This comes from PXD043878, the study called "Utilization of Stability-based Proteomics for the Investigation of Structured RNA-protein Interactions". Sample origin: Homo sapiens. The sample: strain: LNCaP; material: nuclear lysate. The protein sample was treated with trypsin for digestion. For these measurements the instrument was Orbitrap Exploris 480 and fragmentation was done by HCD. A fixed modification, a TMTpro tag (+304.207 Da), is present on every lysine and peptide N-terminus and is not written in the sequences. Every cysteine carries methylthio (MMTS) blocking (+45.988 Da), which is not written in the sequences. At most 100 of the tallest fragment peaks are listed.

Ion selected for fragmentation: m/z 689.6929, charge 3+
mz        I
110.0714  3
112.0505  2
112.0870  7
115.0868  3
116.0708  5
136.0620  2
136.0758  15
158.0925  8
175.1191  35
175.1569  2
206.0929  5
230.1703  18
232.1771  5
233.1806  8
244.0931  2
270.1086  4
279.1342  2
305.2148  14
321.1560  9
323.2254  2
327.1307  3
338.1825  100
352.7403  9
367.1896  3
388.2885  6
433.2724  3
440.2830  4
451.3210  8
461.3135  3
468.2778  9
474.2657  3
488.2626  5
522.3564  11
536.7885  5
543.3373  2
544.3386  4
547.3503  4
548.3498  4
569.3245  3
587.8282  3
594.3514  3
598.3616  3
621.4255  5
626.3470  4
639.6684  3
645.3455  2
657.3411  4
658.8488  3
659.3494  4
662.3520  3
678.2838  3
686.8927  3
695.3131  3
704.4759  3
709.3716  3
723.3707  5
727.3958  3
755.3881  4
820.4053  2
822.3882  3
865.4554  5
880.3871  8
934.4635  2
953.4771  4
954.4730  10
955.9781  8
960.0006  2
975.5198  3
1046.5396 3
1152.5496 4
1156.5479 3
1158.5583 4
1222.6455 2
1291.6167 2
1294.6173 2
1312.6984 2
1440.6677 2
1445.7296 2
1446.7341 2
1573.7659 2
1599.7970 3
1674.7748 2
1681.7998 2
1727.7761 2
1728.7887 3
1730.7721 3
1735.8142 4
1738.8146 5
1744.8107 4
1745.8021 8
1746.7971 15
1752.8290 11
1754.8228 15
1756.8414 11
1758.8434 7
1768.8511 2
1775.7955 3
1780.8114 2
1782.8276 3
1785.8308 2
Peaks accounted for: {"112.0870": "R-NH3 immonium", "136.0758": "Y immonium", "158.0925": "y1-NH3", "175.1191": "y1", "305.2148": "intact tag", "321.1560": "y2-NH3", "338.1825": "y2", "440.2830": "a1", "468.2778": "b1", "569.3245": "b2", "594.3514": "b5^2+", "598.3616": "a3", "626.3470": "b3", "678.2838": "y5-NH3", "686.8927": "b7^2+", "695.3131": "y5", "727.3958": "a4", "755.3881": "b4", "865.4554": "b10^2+", "880.3871": "y7", "1312.6984": "y8", "1599.7970": "y11"}
Candidates:
1. YTGEKGQNQDYR (confidence 99%)
Elemental formula: C77[13C]14H141N21[15N]4O29
Theoretical neutral mass: 2066.0678 Da
Mass error: -5.3 ppm
Intensity explained: 42%
Cleavages seen: 8 of 11
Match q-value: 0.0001
Source protein: Nucleolin (NCL, P19338)
Protein positions: 463-474
Species: Homo sapiens
Peptide ends: one end was not made by the enzyme